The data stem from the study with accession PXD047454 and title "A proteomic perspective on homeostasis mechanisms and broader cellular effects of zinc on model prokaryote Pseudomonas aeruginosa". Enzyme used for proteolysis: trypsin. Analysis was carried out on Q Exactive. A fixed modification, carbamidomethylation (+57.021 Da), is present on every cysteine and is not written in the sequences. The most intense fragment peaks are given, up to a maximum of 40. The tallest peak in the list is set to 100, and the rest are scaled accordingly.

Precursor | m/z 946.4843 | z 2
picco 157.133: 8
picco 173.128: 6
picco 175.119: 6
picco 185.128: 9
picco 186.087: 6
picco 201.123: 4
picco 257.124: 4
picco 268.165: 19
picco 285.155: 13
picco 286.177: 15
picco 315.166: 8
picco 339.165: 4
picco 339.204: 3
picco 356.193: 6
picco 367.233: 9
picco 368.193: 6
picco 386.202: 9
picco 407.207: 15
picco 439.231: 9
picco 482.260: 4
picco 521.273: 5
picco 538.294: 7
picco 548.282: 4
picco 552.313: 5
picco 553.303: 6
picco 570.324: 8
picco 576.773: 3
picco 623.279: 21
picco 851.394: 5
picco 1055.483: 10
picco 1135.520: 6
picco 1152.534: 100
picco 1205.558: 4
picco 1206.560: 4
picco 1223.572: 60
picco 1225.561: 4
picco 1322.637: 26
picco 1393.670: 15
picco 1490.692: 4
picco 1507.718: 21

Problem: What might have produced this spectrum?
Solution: {"AITVNAVAPGFIDTDMTR": 0.99}

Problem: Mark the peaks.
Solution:
m/z 175.12: y1+
m/z 407.21: y3+
m/z 623.28: y5+
m/z 851.39: y7+
m/z 1055.48: y9+
m/z 1152.53: y10+
m/z 576.77: y10++
m/z 1223.57: y11+
m/z 1322.64: y12+
m/z 1393.67: y13+
m/z 1507.72: y14+
m/z 185.13: b2+
m/z 286.18: b3+
m/z 570.32: b6+
m/z 1205.56: y11-H2O+
m/z 1490.69: y14-NH3+
m/z 268.17: b3-H2O+
m/z 367.23: b4-H2O+
m/z 482.26: b5-NH3+
m/z 552.31: b6-H2O+
m/z 553.30: b6-NH3+
m/z 157.13: a2+
m/z 173.13: int TV-CO
m/z 186.09: int NA
m/z 201.12: int TV
m/z 285.16: int VNA
m/z 315.17: int TVN
m/z 339.20: int AVAP
m/z 356.19: int NAVA
m/z 386.20: int TVNA
m/z 1206.56: y11-H2O+ iso1

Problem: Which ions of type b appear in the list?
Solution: b2, b3 and b6.

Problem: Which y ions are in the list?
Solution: y1, y3, y5, y7, y9, y10, y11, y12, y13 and y14.

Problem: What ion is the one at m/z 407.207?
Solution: m/z 407.207, ion y3+, the last 3 residues (MTR), charge 1+.